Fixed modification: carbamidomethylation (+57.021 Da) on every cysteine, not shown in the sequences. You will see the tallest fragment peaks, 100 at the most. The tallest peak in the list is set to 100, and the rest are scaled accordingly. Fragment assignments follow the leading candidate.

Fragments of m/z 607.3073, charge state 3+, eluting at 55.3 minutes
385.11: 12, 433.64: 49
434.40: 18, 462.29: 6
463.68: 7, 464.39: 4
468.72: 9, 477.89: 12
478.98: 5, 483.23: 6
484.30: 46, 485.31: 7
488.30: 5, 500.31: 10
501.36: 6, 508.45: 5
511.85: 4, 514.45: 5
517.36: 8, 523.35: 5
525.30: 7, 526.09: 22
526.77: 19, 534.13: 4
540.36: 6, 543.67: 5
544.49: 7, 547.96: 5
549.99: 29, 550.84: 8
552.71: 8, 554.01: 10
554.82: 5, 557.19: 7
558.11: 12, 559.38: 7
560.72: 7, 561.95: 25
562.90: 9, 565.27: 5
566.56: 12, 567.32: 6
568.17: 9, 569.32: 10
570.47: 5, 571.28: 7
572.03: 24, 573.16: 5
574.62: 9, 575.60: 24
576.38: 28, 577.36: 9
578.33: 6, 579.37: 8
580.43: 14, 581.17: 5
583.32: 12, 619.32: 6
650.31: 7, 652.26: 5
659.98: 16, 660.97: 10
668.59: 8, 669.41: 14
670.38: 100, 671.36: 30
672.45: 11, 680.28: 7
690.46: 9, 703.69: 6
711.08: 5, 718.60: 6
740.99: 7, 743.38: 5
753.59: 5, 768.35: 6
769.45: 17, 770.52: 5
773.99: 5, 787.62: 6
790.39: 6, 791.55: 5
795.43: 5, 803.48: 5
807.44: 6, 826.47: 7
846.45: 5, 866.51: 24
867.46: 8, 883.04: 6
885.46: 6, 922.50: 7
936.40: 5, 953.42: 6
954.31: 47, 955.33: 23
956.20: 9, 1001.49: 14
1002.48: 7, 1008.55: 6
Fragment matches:
mz,ion
484.30,y4
583.32,y5 +V
670.38,y6 +S
769.45,y7 +V
866.51,y8 +P
433.64,y8²⁺
846.45,y16²⁺
768.35,b8
954.31,b10 +GE
477.89,b10²⁺
526.09,b11²⁺ +P
468.72,b10-H2O²⁺
517.36,b11-H2O²⁺
485.31,y4 M+1
671.36,y6 M+1
770.52,y7 M+1
867.46,y8 M+1
955.33,b10 M+1
Likeliest peptide: AGGEDR[Label:13C(6)15N(4)]GDGEPVSVVTVR[Label:13C(6)15N(4)], secure
Mods: a heavy SILAC label on R6 and a heavy SILAC label on R18 | Molecular formula: C61[13C]12H122N16[15N]8O29 | Precursor error: +1.4 ppm | Cleavages seen: 7 of 17 | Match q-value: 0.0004 | Protein: FH1/FH2 domain-containing protein 1 (FHOD1, Q9Y613) | Stretches of unproven order: A1-G2, G3-D8, G9-E10, V15-R18

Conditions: The analysed material came from Homo sapiens. SILAC-labelled (light/medium/heavy) RPE-1 cells lysed in NP40 buffer; GFP nanotrap immunoisolation; pooled beads eluted in LDS buffer; SDS-PAGE separation; LC-MS/MS on LTQ Orbitrap Velos. Experimental condition: strain: RPE-1; material: cell lysate; extract: GFP nanotrap immunoprecipitation; silac channels: GFP (light), GFP-SNX3 (medium), GFP-SNX12 (heavy). enzyme=trypsin. Instrument and fragmentation method: LTQ Orbitrap Velos, CID. Fragment tolerance: 0.5 m/z.